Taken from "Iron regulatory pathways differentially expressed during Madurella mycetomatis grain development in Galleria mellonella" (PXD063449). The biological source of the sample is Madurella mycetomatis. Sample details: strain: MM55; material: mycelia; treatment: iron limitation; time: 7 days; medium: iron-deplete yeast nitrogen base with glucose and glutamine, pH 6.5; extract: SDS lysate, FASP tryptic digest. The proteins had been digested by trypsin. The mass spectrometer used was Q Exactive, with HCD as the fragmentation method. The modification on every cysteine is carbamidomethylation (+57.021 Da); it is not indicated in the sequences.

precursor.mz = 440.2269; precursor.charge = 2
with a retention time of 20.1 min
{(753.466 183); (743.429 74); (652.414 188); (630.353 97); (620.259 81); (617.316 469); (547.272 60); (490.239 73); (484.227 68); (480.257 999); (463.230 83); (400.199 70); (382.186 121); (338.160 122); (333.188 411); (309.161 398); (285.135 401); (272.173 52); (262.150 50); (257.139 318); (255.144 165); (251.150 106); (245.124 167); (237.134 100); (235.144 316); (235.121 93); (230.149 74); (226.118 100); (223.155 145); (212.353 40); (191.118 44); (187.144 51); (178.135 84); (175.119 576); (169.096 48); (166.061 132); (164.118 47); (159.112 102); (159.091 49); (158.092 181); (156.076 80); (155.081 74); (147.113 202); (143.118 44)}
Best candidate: YVHFASR (0.99)
Precursor mass error: -0.7 ppm
Explained intensity: 62%
Backbone bonds with an ion: 5 of 6
Source protein: homocitrate synthase (MMYC01_204791, A0A175W3F7)
Protein's organism: Madurella mycetomatis
Neutral mass: 878.439 Da
What each peak is:
| m/z | ion |
|---|---|
| 175.119 | y1 |
| 262.150 | y2 |
| 333.188 | y3 |
| 480.257 | y4 |
| 617.316 | y5 |
| 309.161 | y5++ |
| 400.199 | b3 |
| 547.272 | b4 |
| 158.092 | y1-NH3 |
| 463.230 | y4-NH3 |
| 382.186 | b3-H2O |
| 235.144 | a2 |
| 237.134 | internal-VH |
| 257.139 | internal-HF-CO |
| 285.135 | internal-HF |